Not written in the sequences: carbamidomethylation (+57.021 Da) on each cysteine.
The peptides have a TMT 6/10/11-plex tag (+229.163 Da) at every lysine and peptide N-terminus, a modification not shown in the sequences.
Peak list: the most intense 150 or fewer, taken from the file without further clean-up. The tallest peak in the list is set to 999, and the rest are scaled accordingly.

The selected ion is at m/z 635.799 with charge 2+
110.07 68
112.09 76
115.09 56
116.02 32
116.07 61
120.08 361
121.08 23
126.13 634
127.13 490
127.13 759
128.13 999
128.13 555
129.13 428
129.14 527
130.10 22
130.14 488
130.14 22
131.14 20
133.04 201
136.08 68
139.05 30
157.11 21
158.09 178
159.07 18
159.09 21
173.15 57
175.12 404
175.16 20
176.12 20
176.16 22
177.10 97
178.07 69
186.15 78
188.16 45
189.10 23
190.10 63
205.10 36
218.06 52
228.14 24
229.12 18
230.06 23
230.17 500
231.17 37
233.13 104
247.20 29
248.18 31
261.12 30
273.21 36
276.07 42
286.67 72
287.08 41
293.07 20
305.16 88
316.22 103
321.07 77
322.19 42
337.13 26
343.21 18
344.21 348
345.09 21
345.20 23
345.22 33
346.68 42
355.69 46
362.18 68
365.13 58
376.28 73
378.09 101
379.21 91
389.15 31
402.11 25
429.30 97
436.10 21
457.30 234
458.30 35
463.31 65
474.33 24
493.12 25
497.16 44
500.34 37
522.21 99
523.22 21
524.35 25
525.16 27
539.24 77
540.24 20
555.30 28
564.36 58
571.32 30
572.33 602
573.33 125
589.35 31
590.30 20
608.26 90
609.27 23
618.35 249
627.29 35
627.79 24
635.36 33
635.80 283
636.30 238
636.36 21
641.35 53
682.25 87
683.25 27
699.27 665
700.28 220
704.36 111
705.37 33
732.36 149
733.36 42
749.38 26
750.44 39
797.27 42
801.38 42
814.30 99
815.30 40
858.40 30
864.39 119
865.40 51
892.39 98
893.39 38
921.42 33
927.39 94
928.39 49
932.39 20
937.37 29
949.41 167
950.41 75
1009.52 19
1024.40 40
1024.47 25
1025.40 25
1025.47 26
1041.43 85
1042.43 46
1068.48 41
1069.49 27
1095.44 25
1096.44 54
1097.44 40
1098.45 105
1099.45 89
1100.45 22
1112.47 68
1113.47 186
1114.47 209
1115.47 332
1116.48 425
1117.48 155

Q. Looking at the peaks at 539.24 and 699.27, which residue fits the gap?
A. The gap comes to 160.03. The residue that fits is cysteine (C) with carbamidomethylation, residue mass 160.03.

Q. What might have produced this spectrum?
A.
  NLN[Deamidated]CCGFR: near certain

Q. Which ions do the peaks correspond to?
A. 128.13 = reporter ion, 127.13 = reporter ion, 699.27 = y5, 126.13 = reporter ion, 572.33 = b3, 128.13 = reporter ion, 129.14 = reporter ion, 230.17 = cleaved tag, 127.13 = reporter ion, 130.14 = reporter ion, 129.13 = reporter ion, 175.12 = y1, 120.08 = Imm-F, 344.21 = b1, 635.80 = p(2+), 636.30 = p(2+) 13C, 457.30 = b2, 700.28 = y5 13C, 133.04 = Imm-C(cam), 158.09 = y1-NH3, 949.41 = b6, 732.36 = b4, 573.33 = b3 13C, 864.39 = a5, 704.36 = a4, 316.22 = a1, 378.09 = int CCG, 522.21 = y4-NH3, 814.30 = y6, 892.39 = b5, 177.10 = int GF-CO, 429.30 = a2, 927.39 = y7, 379.21 = y3, 305.16 = y2-NH3, 682.25 = y5-NH3, 321.07 = int CC, 539.24 = y4, 112.09 = Imm-R-NH3, 950.41 = b6 13C, 362.18 = y3-NH3, 365.13 = int CGF, 218.06 = int CG, 865.40 = a5 13C, 928.39 = y7 13C, 276.07 = int N[Deamidated]C, 322.19 = y2, 733.36 = b4 13C, 797.27 = y6-NH3, 815.30 = y6 13C, 893.39 = b5 13C, 231.17 = cleaved tag 13C, 205.10 = int GF, 458.30 = b2 13C, 627.29 = p-NH3(2+), 345.22 = b1 13C, 705.37 = a4 13C, 921.42 = a6, 389.15 = int LN[Deamidated]C, 555.30 = b3-NH3, 683.25 = y5-NH3 13C, 525.16 = int CCGF, 493.12 = int N[Deamidated]CCG, 627.79 = p-NH3(2+) 13C, 121.08 = Imm-F 13C, 130.14 = reporter ion, 523.22 = y4-NH3 13C, 436.10 = int N[Deamidated]CC, 157.11 = y1-H2O, 131.14 = reporter ion, 293.07 = int CC-CO, 932.39 = b6-NH3, 176.12 = y1 13C, 540.24 = y4 13C, 229.12 = int LN[Deamidated]

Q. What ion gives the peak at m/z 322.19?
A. Peak m/z 322.19 -> y2: the last 2 residues (FR), charge 1+.